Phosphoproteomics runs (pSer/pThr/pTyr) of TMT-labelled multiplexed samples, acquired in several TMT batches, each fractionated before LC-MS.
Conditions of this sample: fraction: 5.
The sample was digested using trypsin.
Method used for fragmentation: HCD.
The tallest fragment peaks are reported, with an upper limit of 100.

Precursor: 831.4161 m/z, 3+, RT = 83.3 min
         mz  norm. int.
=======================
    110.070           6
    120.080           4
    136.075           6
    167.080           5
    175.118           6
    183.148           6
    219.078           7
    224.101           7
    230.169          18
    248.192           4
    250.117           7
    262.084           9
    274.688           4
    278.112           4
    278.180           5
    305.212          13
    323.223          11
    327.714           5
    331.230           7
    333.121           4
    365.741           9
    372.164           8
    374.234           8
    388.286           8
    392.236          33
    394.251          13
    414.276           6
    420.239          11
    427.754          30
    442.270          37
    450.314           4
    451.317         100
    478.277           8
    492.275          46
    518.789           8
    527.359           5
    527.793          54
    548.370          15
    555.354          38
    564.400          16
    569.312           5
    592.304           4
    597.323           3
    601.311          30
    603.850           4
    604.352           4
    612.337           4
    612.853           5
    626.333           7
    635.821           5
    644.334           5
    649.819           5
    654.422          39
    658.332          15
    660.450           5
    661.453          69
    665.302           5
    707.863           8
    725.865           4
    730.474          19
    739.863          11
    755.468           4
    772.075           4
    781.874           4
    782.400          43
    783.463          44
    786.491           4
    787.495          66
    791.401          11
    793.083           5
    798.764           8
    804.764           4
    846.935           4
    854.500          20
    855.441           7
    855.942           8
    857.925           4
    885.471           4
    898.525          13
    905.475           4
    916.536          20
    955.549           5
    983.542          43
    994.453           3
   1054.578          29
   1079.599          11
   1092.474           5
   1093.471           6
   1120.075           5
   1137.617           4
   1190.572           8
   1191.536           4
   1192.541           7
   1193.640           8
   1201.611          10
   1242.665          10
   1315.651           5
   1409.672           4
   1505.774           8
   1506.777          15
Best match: (tmtpro)-HIVEAEAM(ox)NYEGS(ph)PIK(tmtpro) [0.99]
Modifications: a TMTpro tag on the N-terminus, oxidation on M8, phosphorylation on S13 and a TMTpro tag on K16 | Chemical formula: C94[13C]14H173N22[15N]4O36PS | Error: -2.0 ppm | Share of listed intensity explained: 71% | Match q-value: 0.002 | Neutral mass: 2491.226 Da | Order not shown by the fragments: G12-S13
Explained peaks:
m/z 110.070: immonium H
m/z 136.075: immonium Y
m/z 219.078: int AM(ox)
m/z 250.117: int NY-CO
m/z 262.084: int M(ox)N
m/z 278.112: int NY
m/z 278.180: b2^2
m/z 305.212: cleaved tag
m/z 327.714: b3^2
m/z 331.230: y3^2
m/z 333.121: int AM(ox)N
m/z 365.741: y4-H3PO4^2
m/z 392.236: b4^2
m/z 394.251: y5-H3PO4^2
m/z 414.276: a1
m/z 427.754: b5^2
m/z 442.270: b1
m/z 451.317: y1
m/z 492.275: b6^2
m/z 518.789: b7-H2O^2
m/z 527.359: a2
m/z 527.793: b7^2
m/z 555.354: b2
m/z 564.400: y2
m/z 592.304: b8-H2O^2
m/z 597.323: y8-H3PO4^2
m/z 601.311: b8^2
m/z 649.819: b9-NH3^2
m/z 654.422: b3
m/z 658.332: b9^2
m/z 661.453: y3
m/z 730.474: y4-H3PO4
m/z 739.863: b10^2
m/z 755.468: a4
m/z 783.463: b4
m/z 787.495: y5-H3PO4
m/z 854.500: b5
m/z 885.471: y5
m/z 916.536: y6-H3PO4
m/z 955.549: a6
m/z 983.542: b6
m/z 1054.578: b7
m/z 1079.599: y7-H3PO4
m/z 1137.617: b8-CH4SO
m/z 1193.640: y8-H3PO4
m/z 1201.611: b8
m/z 1315.651: b9